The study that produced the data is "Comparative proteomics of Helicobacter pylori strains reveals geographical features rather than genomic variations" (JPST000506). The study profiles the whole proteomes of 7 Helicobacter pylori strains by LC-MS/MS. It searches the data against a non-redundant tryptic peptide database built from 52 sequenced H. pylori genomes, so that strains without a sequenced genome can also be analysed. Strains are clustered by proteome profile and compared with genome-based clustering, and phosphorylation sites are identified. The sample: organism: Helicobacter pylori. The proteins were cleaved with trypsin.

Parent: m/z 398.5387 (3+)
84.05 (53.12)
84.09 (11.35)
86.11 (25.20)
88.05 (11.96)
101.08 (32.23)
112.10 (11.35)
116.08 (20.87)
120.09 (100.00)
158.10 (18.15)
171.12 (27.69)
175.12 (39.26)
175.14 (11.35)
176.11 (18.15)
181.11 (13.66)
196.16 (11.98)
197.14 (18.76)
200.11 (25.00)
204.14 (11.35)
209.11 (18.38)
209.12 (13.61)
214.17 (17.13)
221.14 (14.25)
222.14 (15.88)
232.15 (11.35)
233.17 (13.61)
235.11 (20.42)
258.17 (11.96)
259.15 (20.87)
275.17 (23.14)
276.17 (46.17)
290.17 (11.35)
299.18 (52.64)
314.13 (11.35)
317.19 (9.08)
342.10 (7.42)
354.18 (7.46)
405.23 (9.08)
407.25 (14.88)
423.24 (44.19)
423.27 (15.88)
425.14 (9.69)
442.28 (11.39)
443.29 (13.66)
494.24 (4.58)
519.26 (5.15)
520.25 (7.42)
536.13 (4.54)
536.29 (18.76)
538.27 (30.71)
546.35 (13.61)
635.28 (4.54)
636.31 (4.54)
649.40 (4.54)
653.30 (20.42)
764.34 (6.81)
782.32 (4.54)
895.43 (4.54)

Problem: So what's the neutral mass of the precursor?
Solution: First m/z − 1.00728, then × 3: 1192.594 Da.

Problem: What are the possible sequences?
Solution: {"VAQIEDDFTR": 0.99}

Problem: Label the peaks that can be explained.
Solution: b_2 171.12, y_1 175.12, y_2-NH3 259.15, y_2 276.17, b_3 299.18, y_3-H2O 405.23, y_3 423.24, y_4-H2O 520.25, y_4 538.27, y_5-H2O 635.28, y_5 653.30, y_6-H2O 764.34, y_6 782.32, y_7 895.43

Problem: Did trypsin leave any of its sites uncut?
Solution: No.

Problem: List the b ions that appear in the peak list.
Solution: b2 and b3.